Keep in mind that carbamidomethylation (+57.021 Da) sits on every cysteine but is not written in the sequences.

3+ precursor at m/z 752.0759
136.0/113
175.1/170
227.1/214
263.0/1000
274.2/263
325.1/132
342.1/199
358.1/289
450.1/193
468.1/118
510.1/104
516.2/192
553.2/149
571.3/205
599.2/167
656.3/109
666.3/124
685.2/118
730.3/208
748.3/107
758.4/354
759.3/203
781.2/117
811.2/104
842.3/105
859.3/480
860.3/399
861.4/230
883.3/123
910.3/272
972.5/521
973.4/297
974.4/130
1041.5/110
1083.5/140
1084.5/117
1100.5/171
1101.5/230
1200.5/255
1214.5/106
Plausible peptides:
1. IGTAVELPEMLQLTNQLEVR (confidence 0.99)
Elemental formula: C98H168N26O32S
Monoisotopic mass: 2253.2039 Da
Precursor error: +0.9 ppm
Explained intensity: 45%
Matched peaks:
136.0/113 [?]
175.1/170 [y1]
227.1/214 [?]
263.0/1000 [?]
274.2/263 [y2]
325.1/132 [b4-H2O]
342.1/199 [?]
358.1/289 [?]
450.1/193 [?]
468.1/118 [?]
510.1/104 [?]
516.2/192 [y4]
553.2/149 [b6-H2O]
571.3/205 [b6]
599.2/167 [?]
656.3/109 [?]
666.3/124 [b7-H2O]
685.2/118 [?]
730.3/208 [?]
748.3/107 [?]
758.4/354 [y6]
759.3/203 [y6 iso1]
781.2/117 [b8]
811.2/104 [?]
842.3/105 [y14++ or y7-NH3]
859.3/480 [y7]
860.3/399 [?]
861.4/230 [?]
883.3/123 [?]
910.3/272 [?]
972.5/521 [y8]
973.4/297 [y8 iso1]
974.4/130 [?]
1041.5/110 [b10]
1083.5/140 [y9-NH3]
1084.5/117 [y9-NH3 iso1]
1100.5/171 [y9]
1101.5/230 [?]
1200.5/255 [?]
1214.5/106 [?]

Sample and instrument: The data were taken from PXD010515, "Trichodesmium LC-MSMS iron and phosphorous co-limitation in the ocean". The sample analysed here came from Trichodesmium erythraeum IMS101. Sample conditions: strain: IMS101. The digest was prepared with trypsin. Measured on Orbitrap Fusion. Fragments were measured at unit resolution, so match them within 0.5 m/z.